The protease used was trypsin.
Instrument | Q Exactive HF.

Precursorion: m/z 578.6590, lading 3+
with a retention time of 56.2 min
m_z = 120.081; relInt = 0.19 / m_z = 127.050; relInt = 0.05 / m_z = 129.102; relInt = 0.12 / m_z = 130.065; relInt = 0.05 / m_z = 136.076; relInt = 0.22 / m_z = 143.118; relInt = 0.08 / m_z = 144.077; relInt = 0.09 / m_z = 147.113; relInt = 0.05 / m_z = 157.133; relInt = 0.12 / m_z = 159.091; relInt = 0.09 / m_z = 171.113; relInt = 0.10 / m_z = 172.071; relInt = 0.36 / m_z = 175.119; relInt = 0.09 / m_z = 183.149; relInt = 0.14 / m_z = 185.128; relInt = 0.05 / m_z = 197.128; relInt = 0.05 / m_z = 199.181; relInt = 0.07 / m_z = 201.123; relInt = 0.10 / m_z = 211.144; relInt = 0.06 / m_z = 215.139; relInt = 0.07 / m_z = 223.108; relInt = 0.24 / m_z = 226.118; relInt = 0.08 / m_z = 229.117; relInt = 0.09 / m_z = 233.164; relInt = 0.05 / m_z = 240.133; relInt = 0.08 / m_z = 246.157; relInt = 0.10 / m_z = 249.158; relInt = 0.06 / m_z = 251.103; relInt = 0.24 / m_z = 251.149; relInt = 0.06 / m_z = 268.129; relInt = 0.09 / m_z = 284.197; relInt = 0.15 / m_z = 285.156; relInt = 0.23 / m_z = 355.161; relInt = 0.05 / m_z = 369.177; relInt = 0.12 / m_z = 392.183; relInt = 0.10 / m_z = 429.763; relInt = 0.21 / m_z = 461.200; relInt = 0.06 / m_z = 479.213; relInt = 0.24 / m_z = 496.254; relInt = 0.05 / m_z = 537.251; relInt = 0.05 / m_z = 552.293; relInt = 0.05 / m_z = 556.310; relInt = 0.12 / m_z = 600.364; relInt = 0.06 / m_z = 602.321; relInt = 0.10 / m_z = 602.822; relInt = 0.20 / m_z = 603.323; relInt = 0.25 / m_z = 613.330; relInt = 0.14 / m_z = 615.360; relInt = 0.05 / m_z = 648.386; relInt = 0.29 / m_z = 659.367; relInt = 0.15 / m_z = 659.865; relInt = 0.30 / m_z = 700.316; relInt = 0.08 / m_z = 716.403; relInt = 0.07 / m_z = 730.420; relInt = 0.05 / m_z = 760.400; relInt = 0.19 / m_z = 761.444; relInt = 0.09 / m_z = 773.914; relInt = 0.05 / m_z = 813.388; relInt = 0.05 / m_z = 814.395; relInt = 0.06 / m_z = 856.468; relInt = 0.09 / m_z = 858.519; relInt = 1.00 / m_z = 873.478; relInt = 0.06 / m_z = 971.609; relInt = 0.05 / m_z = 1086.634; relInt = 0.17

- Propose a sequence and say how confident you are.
  1) NGISYIDIPITFRPK [99%]

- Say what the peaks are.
  120.081	imm(F)
129.102	y1-H2O+
136.076	imm(Y)
144.077	a2+
147.113	y1+
172.071	b2+
268.129	b3-NH3+
285.156	b3+
355.161	b4-NH3+
392.183	internal-YID
429.763	y7++
479.213	internal-SYID
600.364	y10++
615.360	internal-PITFR
648.386	y5+
716.403	y12-H2O++
858.519	y7+
971.609	y8+
1086.634	y9+